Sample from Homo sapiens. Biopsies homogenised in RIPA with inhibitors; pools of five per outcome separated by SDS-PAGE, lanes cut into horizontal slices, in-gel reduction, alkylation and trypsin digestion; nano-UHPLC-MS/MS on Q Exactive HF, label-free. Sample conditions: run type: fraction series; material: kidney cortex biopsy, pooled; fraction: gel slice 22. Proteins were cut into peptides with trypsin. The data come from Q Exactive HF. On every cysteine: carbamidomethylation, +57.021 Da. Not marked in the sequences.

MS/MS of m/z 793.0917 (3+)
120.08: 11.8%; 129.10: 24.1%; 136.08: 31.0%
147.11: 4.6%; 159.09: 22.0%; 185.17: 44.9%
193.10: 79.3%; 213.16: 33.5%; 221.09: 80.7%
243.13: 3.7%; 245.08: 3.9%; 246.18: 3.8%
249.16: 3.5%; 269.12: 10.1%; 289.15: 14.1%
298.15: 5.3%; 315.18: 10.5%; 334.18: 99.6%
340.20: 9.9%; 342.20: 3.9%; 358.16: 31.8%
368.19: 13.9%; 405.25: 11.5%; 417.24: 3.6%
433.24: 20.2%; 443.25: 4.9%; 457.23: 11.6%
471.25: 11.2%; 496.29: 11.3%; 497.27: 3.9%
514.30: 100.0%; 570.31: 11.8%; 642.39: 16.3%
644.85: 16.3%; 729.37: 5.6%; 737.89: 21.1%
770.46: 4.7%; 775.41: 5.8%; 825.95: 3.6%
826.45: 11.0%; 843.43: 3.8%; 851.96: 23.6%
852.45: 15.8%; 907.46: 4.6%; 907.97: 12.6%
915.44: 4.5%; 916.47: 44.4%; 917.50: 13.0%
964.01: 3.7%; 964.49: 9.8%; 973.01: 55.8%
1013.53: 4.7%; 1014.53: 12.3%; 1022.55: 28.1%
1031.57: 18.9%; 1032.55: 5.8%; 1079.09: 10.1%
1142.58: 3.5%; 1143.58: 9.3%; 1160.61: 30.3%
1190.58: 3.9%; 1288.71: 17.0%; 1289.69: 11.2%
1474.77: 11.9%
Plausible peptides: {"GYIVIEDLWKENFQKPGNVK": "99%"}
Modified residues: none
Elemental formula: C111H169N27O31
Mass error: +2.3 ppm
Explained intensity: 89%
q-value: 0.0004
From protein: MICOS complex subunit MIC26 (APOO, Q9BUR5)
Organism: Homo sapiens
Observed mass: 2376.253 Da
Ions assigned: 120.08 = immonium F | 129.10 = y1-H2O | 136.08 = immonium Y | 147.11 = y1 | 159.09 = immonium W | 185.17 = internal-IV-CO | 193.10 = a2 | 213.16 = internal-IV | 221.09 = b2 | 243.13 = internal-IE | 245.08 = internal-ED | 246.18 = y2 | 269.12 = internal-PGN | 315.18 = internal-WK | 334.18 = b3 | 342.20 = internal-VIE | 358.16 = internal-IED | 368.19 = internal-PGNV | 405.25 = a4 | 417.24 = y4 | 433.24 = b4 | 457.23 = internal-VIED | 471.25 = internal-IEDL | 497.27 = y5-NH3 | 514.30 = y5 | 642.39 = y6 | 644.85 = y11++ | 729.37 = y12-NH3++ | 737.89 = y12++ | 770.46 = y7 | 843.43 = y14-NH3++ | 851.96 = y14++ | 907.46 = y15-H2O++ | 907.97 = y15-NH3++ | 916.47 = y15++ | 964.01 = y16-H2O++ | 964.49 = y16-NH3++ | 973.01 = y16++ | 1013.53 = y17-H2O++ | 1014.53 = y9-NH3 | 1022.55 = y17++ | 1031.57 = y9 | 1079.09 = y18++ | 1142.58 = y10-H2O | 1143.58 = y10-NH3 | 1160.61 = y10 | 1288.71 = y11 | 1474.77 = y12